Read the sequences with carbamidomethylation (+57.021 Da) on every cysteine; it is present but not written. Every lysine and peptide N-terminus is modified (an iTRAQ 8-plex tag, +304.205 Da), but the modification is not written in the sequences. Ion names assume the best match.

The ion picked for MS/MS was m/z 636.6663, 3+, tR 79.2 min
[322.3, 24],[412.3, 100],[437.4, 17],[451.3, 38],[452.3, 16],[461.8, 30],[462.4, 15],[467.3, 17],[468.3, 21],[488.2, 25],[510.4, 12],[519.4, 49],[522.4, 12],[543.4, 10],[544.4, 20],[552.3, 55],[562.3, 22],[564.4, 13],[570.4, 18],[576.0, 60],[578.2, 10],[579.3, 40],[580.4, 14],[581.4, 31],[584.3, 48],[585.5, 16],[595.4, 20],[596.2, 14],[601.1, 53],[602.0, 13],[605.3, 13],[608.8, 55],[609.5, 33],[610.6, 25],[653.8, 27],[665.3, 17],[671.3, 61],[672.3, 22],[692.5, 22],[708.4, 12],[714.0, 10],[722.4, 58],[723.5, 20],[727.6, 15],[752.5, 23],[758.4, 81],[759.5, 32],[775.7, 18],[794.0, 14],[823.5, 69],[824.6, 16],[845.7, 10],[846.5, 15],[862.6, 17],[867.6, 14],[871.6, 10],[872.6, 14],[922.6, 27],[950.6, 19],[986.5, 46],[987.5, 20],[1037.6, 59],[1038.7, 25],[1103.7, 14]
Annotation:
322.3  y2
437.4  y3
468.3  b1
510.4  b7-H2O^2
519.4  b7^2
543.4  y9^2
576.0  b8^2
581.4  b2
584.3  y4
585.5  y4 isotope
671.3  y5
672.3  y5 isotope
727.6  b11-H2O^2
752.5  b4
758.4  y6
759.5  y6 isotope
794.0  b12^2
823.5  b5
824.6  b5 isotope
867.6  b13^2
871.6  y7
922.6  b6
986.5  y8
987.5  y8 isotope
1037.6  b7
1038.7  b7 isotope
Top hit: YLGNAVDLSSFDFR
P(correct): 0.99
Modified residues: only the fixed ones; Calculated monoisotopic mass: 1906.9732 Da; Matched intensity: 47%; Bond coverage: 12 of 13; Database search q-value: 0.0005; Measured neutral mass: 1906.977 Da; Order taken from the database: G3-N4

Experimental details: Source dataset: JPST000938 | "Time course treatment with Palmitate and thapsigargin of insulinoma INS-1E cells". Taxonomy: Rattus rattus. The sample: material: INS-1E insulinoma cells; strain: INS-1E. Proteolytic enzyme: trypsin. Fragmentation by CID; spectra measured on LTQ Orbitrap Velos. Fragment masses are of low resolution, good to about 0.5 m/z.